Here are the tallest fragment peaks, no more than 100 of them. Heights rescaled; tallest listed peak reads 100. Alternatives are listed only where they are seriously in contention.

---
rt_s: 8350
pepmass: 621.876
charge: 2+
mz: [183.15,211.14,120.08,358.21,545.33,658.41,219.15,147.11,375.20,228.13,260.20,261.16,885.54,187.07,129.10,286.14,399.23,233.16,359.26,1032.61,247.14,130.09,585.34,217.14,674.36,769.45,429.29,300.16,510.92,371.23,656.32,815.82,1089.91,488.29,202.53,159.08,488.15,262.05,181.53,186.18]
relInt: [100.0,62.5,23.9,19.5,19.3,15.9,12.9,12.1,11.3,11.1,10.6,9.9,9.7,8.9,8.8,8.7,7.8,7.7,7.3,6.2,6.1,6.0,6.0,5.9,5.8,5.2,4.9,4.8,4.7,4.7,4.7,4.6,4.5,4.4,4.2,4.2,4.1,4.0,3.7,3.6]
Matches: {"PLFVQIGEVIK": "99%"}
Explained intensity: 86% | Taxon: Proteus mirabilis | Specificity: one end was not made by the enzyme
Annotated peaks: 147.11 y1 | 260.20 y2 | 359.26 y3 | 545.33 y5 | 658.41 y6 | 885.54 y8 | 1032.61 y9 | 211.14 b2 | 358.21 b3 | 585.34 b5 | 129.10 y1-H2O | 130.09 y1-NH3 | 769.45 y7-NH3 | 183.15 a2 | 159.08 internal GE-CO | 187.07 internal GE | 219.15 internal FV-CO | 228.13 internal VQ | 233.16 internal LF-CO | 247.14 internal FV | 261.16 internal LF | 286.14 internal GEV | 300.16 internal IGE | 375.20 internal FVQ | 399.23 internal IGEV | 120.08 Imm-F

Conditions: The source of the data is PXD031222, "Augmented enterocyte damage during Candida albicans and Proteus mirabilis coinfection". The study's record names Candida albicans and Proteus mirabilis HI4320. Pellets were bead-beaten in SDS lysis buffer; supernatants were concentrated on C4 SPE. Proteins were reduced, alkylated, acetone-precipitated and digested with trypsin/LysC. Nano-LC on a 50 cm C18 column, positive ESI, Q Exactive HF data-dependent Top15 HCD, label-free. Sample details: strain: HI4320; medium: KBM cell culture medium; treatment: none (unconditioned medium); time: 5 h. Peptides were produced with trypsin as the protease. Spectra were acquired on Q Exactive HF.